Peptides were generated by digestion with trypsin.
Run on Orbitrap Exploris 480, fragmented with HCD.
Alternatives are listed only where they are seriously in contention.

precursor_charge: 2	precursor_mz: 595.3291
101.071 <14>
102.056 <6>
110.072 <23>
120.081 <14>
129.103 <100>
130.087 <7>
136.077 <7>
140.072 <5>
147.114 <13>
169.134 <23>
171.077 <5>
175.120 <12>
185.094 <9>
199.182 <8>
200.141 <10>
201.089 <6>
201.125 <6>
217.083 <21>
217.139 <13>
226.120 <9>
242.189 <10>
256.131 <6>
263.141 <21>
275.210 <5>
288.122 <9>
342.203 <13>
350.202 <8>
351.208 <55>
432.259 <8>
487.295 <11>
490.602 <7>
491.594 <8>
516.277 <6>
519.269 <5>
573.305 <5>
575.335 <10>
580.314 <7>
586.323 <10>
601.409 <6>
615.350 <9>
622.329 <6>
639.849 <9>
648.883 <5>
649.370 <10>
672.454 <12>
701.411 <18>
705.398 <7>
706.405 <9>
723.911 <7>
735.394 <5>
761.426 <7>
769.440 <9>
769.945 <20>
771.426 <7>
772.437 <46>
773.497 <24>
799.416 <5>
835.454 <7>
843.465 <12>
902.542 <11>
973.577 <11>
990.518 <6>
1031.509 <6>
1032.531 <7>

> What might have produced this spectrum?
1. TDAETAAAALKK: 0.99

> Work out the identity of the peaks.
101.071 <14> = ?
102.056 <6> = E immonium
110.072 <23> = ?
120.081 <14> = ?
129.103 <100> = y1-18
130.087 <7> = y1-17
136.077 <7> = ?
140.072 <5> = ?
147.114 <13> = y1
169.134 <23> = ?
171.077 <5> = ?
175.120 <12> = ?
185.094 <9> = ?
199.182 <8> = ?
200.141 <10> = ?
201.089 <6> = ?
201.125 <6> = ?
217.083 <21> = b2
217.139 <13> = ?
226.120 <9> = ?
242.189 <10> = ?
256.131 <6> = ?
263.141 <21> = ?
275.210 <5> = y2
288.122 <9> = b3
342.203 <13> = ?
350.202 <8> = ?
351.208 <55> = ?
432.259 <8> = ?
487.295 <11> = y10(2+)
490.602 <7> = ?
491.594 <8> = ?
516.277 <6> = ?
519.269 <5> = ?
573.305 <5> = ?
575.335 <10> = ?
580.314 <7> = ?
586.323 <10> = prec-18(2+)
601.409 <6> = y6
615.350 <9> = ?
622.329 <6> = ?
639.849 <9> = ?
648.883 <5> = ?
649.370 <10> = ?
672.454 <12> = y7
701.411 <18> = ?
705.398 <7> = ?
706.405 <9> = ?
723.911 <7> = ?
735.394 <5> = ?
761.426 <7> = ?
769.440 <9> = ?
769.945 <20> = ?
771.426 <7> = ?
772.437 <46> = ?
773.497 <24> = y8
799.416 <5> = ?
835.454 <7> = ?
843.465 <12> = ?
902.542 <11> = y9
973.577 <11> = y10
990.518 <6> = ?
1031.509 <6> = ?
1032.531 <7> = ?

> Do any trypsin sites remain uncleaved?
1, namely after K11.